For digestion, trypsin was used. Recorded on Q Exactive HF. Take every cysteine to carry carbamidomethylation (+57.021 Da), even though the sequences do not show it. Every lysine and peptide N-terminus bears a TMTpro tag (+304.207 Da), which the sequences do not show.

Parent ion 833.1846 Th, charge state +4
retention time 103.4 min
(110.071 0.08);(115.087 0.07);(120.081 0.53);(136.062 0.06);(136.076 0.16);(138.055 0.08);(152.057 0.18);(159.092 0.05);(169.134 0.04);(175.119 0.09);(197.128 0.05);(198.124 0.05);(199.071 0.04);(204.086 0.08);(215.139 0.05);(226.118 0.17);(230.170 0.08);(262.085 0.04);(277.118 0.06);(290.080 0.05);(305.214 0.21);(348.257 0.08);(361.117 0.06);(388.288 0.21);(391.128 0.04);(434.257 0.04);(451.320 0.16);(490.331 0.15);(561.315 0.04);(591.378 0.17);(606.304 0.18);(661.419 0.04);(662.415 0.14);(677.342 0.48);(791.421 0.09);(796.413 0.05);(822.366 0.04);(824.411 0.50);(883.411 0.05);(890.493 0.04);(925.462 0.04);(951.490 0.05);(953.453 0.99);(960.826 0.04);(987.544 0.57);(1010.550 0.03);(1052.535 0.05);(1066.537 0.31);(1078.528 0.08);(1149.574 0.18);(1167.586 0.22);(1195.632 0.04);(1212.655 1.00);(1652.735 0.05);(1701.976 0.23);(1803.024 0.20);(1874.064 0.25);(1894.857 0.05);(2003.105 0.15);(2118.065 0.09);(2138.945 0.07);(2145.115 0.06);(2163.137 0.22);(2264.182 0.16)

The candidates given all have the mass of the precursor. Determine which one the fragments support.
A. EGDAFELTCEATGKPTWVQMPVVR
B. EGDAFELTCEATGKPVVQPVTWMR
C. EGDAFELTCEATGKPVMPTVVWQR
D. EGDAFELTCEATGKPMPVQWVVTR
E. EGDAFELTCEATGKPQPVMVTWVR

Choice E, EGDAFELTCEATGKPQPVMVTWVR.

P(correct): 0.99
Interpreted peaks: {"immonium F": 120.081, "immonium W": 159.092, "int. PV-CO": 169.134, "y1": 175.119, "int. PV": 197.128, "int. PQ-CO": 198.124, "int. LT": 215.139, "int. PQ": 226.118, "int. TC": 262.085, "int. FE": 277.118, "int. CE": 290.080, "intact tag": 305.214, "int. CEA": 361.117, "int. TCE": 391.128, "b1": 434.257, "int. GK": 490.331, "y4": 561.315, "int. TGK": 591.378, "b3": 606.304, "int. ATGK": 662.415, "b4": 677.342, "y6": 791.421, "a5": 796.413, "b5": 824.411, "y7": 890.493, "a6": 925.462, "b6": 953.453, "y8": 987.544, "b7": 1066.537, "b8-H2O": 1149.574, "b8": 1167.586, "y10-NH3": 1195.632, "y10": 1212.655, "y12": 1701.976, "y13": 1803.024, "y14": 1874.064, "y15": 2003.105, "b14": 2118.065, "y16-H2O": 2145.115, "y16": 2163.137, "y17": 2264.182}